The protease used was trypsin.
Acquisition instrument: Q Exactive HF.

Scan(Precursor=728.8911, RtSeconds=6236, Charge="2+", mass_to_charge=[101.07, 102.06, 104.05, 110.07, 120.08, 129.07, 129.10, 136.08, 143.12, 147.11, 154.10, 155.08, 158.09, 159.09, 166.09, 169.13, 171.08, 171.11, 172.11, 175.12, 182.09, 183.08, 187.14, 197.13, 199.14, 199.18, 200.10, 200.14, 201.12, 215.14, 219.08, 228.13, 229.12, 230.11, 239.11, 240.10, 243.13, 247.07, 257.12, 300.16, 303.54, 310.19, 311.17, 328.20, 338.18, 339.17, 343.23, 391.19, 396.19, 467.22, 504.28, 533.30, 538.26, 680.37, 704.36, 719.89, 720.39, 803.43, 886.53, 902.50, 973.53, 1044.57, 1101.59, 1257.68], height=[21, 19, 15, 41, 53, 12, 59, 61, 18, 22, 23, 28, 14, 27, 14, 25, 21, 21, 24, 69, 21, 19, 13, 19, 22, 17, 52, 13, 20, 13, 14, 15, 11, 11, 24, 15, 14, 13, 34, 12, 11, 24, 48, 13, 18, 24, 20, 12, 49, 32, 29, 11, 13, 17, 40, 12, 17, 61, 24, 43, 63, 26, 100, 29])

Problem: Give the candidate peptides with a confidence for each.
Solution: QAGVGAAVVAELSER (almost certain, 99%)

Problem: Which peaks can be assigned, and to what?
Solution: 1101.59 y11; 175.12 y1; 973.53 y9; 803.43 y7; 200.10 b2; 396.19 b5-NH3; 902.50 y8; 704.36 y6; 257.12 b3; 467.22 b6-NH3; 1257.68 y13; 504.28 y4; 1044.57 y10; 172.11 a2; 239.11 b3-H2O; 339.17 b4-NH3; 199.14 int VV; 101.07 a1; 171.11 int AV; 182.09 b2-H2O; 201.12 int LS; 183.08 b2-NH3; 102.06 imm(E); 338.18 b4-H2O; 143.12 int AV-CO; 720.39 p-H2O²⁺ iso1; 228.13 int AGV; 240.10 b3-NH3; 158.09 y1-NH3; 243.13 int EL; 538.26 b7-NH3; 215.14 int EL-CO; 719.89 p-H2O²⁺; 300.16 int VAE; 391.19 y3; 129.07 int AG

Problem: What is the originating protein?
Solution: Pyruvate dehydrogenase E1 component subunit beta (pdhB, P0A0A3), residues 266 to 280; it is shared, with other genes numbering 2.

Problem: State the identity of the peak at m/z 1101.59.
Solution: The signal at m/z 1101.59 is annotated y11: the last 11 residues (GAAVVAELSER), charge 1+.

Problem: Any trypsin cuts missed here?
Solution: It has none.